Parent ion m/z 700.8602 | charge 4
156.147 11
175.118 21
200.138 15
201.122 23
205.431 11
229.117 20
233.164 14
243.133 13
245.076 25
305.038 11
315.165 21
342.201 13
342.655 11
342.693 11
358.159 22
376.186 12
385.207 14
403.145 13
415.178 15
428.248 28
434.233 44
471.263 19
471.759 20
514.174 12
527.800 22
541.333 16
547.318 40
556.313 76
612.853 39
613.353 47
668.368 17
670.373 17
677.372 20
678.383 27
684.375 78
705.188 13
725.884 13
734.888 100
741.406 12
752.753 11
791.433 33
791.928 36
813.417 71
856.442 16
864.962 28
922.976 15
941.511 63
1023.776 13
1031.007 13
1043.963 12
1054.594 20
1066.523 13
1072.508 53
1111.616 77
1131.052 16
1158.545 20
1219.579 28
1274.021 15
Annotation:
mz,ion
734.888,y13²⁺
684.375,y6
1111.616,y10
556.313,y10²⁺
813.417,y7
941.511,y8
1072.508,b10
613.353,y11²⁺ M+1
434.233,y4
547.318,y5
612.853,y11²⁺
791.928,y14²⁺ M+1
791.433,y14²⁺
1219.579,b11
428.248,b4
864.962,y15²⁺
245.076,int(DE)
201.122,int(LS)
527.800,y9²⁺
358.159,int(IDE)
175.118,y1
315.165,b3
1054.594,y9
677.372,y12²⁺
229.117,int(DI)
471.263,y8²⁺
668.368,y12-H2O²⁺
670.373,b6
856.442,b8
541.333,b5
415.178,int(DEIG)
200.138,b2
243.133,int(LE)
342.201,int(DIL)
403.145,int(ADTD)
725.884,y13-H2O²⁺
741.406,b7
376.186,int(DFI)
342.693,y6²⁺
Candidate: AKDILEADTDFIDEIGLKEHLSATR
Posterior probability: 0.99
Formula: C122H198N32O43
Precursor mass error: -6.2 ppm
Matched intensity: 82%
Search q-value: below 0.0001
Taxon: Flavobacterium johnsoniae

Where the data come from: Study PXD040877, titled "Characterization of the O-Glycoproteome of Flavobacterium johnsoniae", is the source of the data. The biological source of the sample is Flavobacterium johnsoniae UW101. Conditions of this sample: strain: UW101; material: soluble fraction; extract: SDS-PAGE gel bands, trypsin digest. Digestion of the proteins employed trypsin. Spectra from Orbitrap Fusion Lumos.